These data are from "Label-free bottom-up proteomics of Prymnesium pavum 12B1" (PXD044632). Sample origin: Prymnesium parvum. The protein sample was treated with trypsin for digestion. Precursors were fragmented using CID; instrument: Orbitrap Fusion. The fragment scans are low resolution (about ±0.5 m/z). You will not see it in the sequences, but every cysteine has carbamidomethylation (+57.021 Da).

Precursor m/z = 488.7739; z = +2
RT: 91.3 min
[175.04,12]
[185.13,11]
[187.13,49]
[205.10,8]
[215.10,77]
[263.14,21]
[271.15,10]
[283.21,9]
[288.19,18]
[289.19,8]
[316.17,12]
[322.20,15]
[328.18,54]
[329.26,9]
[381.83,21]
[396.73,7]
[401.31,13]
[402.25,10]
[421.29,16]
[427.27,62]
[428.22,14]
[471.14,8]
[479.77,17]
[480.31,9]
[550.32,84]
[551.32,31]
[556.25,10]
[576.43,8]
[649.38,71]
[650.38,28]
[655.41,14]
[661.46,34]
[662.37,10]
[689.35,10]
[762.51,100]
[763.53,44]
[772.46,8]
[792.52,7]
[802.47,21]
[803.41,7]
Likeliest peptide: DVLVEVFR 0.99
Formula: C45H73N11O13 | Monoisotopic mass: 975.5389 Da | Precursor error: -5.8 ppm | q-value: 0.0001 | Source protein: Nicotinamide phosphoribosyltransferase (AB1Y20_012636, A0AB34IL64) | Precursor neutral mass: 975.533 Da | Order not shown by the fragments: D1-V2
Explained peaks:
m/z 175.04: y1
m/z 322.20: y2
m/z 421.29: y3
m/z 550.32: y4
m/z 649.38: y5
m/z 762.51: y6
m/z 381.83: y6++
m/z 215.10: b2
m/z 328.18: b3
m/z 427.27: b4
m/z 556.25: b5
m/z 655.41: b6
m/z 802.47: b7
m/z 187.13: a2
m/z 479.77: prec-H2O++
m/z 428.22: b4 isotope
m/z 551.32: y4 isotope
m/z 650.38: y5 isotope
m/z 763.53: y6 isotope
m/z 803.41: b7 isotope